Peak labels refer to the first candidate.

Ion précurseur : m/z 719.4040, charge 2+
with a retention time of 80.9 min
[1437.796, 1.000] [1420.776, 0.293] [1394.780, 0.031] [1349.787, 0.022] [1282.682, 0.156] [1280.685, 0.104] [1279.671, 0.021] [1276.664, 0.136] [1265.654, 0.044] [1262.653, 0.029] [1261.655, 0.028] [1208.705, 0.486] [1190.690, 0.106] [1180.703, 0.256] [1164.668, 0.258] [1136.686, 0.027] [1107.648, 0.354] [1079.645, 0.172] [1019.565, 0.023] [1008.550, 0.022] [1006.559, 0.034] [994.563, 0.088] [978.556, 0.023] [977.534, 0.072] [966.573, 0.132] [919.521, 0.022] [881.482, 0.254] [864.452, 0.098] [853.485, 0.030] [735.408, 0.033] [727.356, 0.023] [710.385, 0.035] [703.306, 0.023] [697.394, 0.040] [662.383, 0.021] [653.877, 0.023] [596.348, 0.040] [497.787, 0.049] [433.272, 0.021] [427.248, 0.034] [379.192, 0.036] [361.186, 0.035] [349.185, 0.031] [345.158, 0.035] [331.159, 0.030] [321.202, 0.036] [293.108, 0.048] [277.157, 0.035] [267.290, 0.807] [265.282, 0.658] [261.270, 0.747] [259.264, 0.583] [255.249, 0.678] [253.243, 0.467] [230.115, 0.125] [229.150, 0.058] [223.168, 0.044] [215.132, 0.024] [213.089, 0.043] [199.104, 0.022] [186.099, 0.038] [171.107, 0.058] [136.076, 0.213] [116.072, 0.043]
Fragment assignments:
136.076,immonium Y
213.089,y2-NH3
230.115,y2
331.159,y3
433.272,b1
497.787,b5 2+
596.348,b7-NH3 2+
735.408,b3-NH3
853.485,a4
864.452,b4-NH3
881.482,b4
966.573,a5
977.534,b5-NH3
994.563,b5
1107.648,b6
1180.703,a7
1190.690,b7-H2O
1208.705,b7
1437.796,precursor
Possible identities:
- (+304.21)-QRYEILTPN [98%]
PTMs: a TMTpro tag on the N-terminus; Precursor error: -1.0 ppm; Matched intensity: 36%; Neutral mass: 1436.793 Da; Specificity: one end was not made by the enzyme

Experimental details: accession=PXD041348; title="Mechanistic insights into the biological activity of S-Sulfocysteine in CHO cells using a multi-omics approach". Origin (species): Cricetulus griseus. Experimental condition: run type: fraction series; strain: CHO-K1 GS; material: cells; extract: tryptic peptides, high pH reversed-phase fraction; fraction: fraction 2. Protease: trypsin. Recorded on timsTOF Pro.